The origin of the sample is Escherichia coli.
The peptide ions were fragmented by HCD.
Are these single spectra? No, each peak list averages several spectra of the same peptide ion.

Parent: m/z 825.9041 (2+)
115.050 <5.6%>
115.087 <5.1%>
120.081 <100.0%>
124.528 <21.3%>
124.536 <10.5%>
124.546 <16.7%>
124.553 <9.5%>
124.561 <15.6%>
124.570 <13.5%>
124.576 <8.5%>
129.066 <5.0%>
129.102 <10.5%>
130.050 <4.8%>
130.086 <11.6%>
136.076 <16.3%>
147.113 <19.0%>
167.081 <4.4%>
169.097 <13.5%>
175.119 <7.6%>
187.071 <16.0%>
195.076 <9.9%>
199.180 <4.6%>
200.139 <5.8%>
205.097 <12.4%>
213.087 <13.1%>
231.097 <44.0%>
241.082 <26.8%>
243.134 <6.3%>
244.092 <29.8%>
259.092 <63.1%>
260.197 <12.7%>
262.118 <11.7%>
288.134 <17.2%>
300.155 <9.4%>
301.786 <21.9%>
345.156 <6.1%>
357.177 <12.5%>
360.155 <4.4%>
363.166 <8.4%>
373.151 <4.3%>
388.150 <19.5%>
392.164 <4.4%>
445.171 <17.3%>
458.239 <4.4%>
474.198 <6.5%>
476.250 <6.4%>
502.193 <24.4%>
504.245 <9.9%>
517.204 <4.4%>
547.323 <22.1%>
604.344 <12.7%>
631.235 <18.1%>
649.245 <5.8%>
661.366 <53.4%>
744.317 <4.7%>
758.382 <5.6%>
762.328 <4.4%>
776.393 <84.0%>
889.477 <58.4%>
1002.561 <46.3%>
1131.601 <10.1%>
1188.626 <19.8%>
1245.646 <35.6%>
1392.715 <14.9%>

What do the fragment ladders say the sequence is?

Precursor: m/z 825.9041; charge: 2+; neutral mass: 1649.794 Da.

y fragments, read from the C-terminus, starting with one water and one proton (19.018):
y1 147.113: +128.095 = K
y2 260.197: +113.084 = L/I
y4 547.323: +287.126 = a gap (could be M + R, or T + W, in either order)
y5 604.344: +57.021 = G
y6 661.366: +57.022 = G
y7 776.393: +115.027 = D
y8 889.477: +113.084 = L/I
y9 1002.561: +113.084 = L/I
y10 1131.601: +129.040 = E
y11 1188.626: +57.025 = G
y12 1245.646: +57.020 = G
y13 1392.715: +147.069 = F
Subtract the last y ion from the whole peptide (MH+): 258.09 = possibly E + E

Reading from the N-terminal end, the b series starts at a proton (1.007):
b2 259.092: +258.085 = possibly E + E
b ion 649.245: +390.153 = unidentified residues
b ion 762.328: +113.083 = L/I

Combined: (258.085 Da)FGGELLDGG(287.126 Da)LK. These steps give only the mass of each gap. L is written for L/I.

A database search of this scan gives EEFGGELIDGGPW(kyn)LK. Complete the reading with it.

- EE: calculated 258.085, observed 258.085
- PW(kyn): calculated 287.127, observed 287.126
Total: 1649.794 Da calculated, 1649.794 Da from the precursor.

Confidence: 99%
Fragment assignments: y1 at 147.113; y2 at 260.197; y4 at 547.323; y5 at 604.344; y6 at 661.366; y7 at 776.393; y8 at 889.477; y9 at 1002.561; y10 at 1131.601; y11 at 1188.626; y12 at 1245.646; y13 at 1392.715; b2 at 259.092; b6 at 649.245; b7 at 762.328; y1-H2O at 129.102; y1-NH3 at 130.086; y7-H2O at 758.382; b2-H2O at 241.082; b3-H2O at 388.150; b4-H2O at 445.171; b5-H2O at 502.193; b6-H2O at 631.235; b7-H2O at 744.317; a2 at 231.097; int GG at 115.050; int GE at 187.071; int FG at 205.097; int EL at 243.134; int GGE at 244.092; int FGG at 262.118; int PW(kyn) at 288.134; int GEL at 300.155; int GPW(kyn) at 345.156; int GGEL at 357.177; int GPW(kyn)L at 458.239; imm(F) at 120.081